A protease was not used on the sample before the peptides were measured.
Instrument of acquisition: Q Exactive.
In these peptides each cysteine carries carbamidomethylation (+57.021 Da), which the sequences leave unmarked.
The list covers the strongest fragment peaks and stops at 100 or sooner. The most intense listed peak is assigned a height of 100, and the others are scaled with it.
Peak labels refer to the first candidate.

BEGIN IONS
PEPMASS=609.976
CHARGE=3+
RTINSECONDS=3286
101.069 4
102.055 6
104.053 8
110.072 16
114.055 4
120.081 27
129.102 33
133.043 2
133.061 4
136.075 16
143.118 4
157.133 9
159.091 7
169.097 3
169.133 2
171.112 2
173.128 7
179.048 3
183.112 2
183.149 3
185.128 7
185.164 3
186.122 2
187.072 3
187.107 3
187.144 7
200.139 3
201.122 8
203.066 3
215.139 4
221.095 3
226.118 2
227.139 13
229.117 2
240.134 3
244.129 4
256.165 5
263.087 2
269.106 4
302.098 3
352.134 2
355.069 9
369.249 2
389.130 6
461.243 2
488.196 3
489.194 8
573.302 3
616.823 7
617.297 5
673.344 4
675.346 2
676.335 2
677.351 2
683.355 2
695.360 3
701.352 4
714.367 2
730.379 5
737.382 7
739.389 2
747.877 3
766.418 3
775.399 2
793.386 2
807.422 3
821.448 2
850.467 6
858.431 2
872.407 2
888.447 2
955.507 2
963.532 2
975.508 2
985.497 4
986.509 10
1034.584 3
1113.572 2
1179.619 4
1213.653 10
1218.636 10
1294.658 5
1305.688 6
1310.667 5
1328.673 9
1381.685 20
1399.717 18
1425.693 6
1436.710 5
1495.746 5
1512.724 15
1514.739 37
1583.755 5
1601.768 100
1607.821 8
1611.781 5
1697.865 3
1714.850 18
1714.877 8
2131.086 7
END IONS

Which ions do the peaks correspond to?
{"y2+ +MA": 221.095, "y3+ +M": 352.134, "y4+ +H": 489.194, "y5+ +K": 617.297, "y6+ +I": 730.379, "y7+ +Q": 858.431, "y10+ +VQK": 1213.653, "y11+ +D": 1328.673, "y12+ +A": 1399.717, "y13+ +D": 1514.739, "y14+ +S": 1601.768, "y15+ +L": 1714.850, "b1+ +(+42.01)-A": 114.055, "b2+ +L": 227.139, "b14+": 1607.821, "y11-H2O+": 1310.667, "y14-H2O+": 1583.755, "int. LS-CO": 173.128, "int. LS-H2O": 183.112, "int. DA": 187.072, "int. LS": 201.122, "int. SD": 203.066, "int. MM": 263.087, "int. HM": 269.106, "int. DAD": 302.098, "int. SDAD": 389.130, "imm. Q": 101.069, "imm. M": 104.053, "imm. H": 110.072}

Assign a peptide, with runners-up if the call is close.
- (+42.01)-ALSDADVQKQIKHMMA - 0.99

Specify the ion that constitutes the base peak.
The peak at m/z 1601.768 is y14+: the last 14 residues (SDADVQKQIKHMMA), charge 1+.

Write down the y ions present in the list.
y2, y3, y4, y5, y6, y7, y10, y11, y12, y13, y14 and y15.

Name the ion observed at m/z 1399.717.
The peak at m/z 1399.717 is the ion y12+, which here means the last 12 residues (ADVQKQIKHMMA), charge 1+.

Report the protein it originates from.
V-type proton ATPase subunit E 1 (Atp6v1e1, P50518), residues 2 to 17.